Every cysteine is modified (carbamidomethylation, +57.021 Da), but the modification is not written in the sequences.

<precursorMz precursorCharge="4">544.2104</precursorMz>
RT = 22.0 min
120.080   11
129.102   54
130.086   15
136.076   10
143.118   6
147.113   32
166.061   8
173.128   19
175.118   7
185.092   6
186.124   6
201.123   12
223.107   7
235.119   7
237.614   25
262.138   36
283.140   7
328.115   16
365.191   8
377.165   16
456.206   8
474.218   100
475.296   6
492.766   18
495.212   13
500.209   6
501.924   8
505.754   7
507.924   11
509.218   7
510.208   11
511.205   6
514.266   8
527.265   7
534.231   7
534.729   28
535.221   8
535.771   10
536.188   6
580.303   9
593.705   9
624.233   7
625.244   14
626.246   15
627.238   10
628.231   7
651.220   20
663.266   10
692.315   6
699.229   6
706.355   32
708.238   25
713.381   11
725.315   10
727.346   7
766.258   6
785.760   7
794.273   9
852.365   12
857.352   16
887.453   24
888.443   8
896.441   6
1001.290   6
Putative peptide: DGKGDACDHDDDNDGIPDDK, very likely
Modified residues: only the fixed ones
Error: -0.6 ppm
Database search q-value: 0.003
Protein match: Thrombospondin-1 (THBS1, P07996)
Residues: 888-907
Species: Homo sapiens
Observed mass: 2172.812 Da
Residues whose order the peaks leave open: D1-D10, D14-G15
Fragment matches: 147.113 y1; 262.138 y2; 377.165 y3; 474.218 y4; 237.614 y4++; 536.188 b10++; 593.705 b11++; 651.220 b12++; 708.238 b13++; 794.273 b15++; 129.102 y1-H2O; 130.086 y1-NH3; 456.206 y4-H2O; 283.140 b3-H2O; 699.229 b13-H2O++; 785.760 b15-NH3++; 328.115 PDD internal

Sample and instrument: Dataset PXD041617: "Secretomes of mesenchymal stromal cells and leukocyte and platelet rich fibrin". Origin (species): Homo sapiens. Conditions of this sample: material: L-PRF conditioned medium; extract: conditioned medium, 3 kDa ultrafiltration. The proteins were cleaved with trypsin. MS/MS on LTQ Orbitrap Elite, fragmentation by HCD.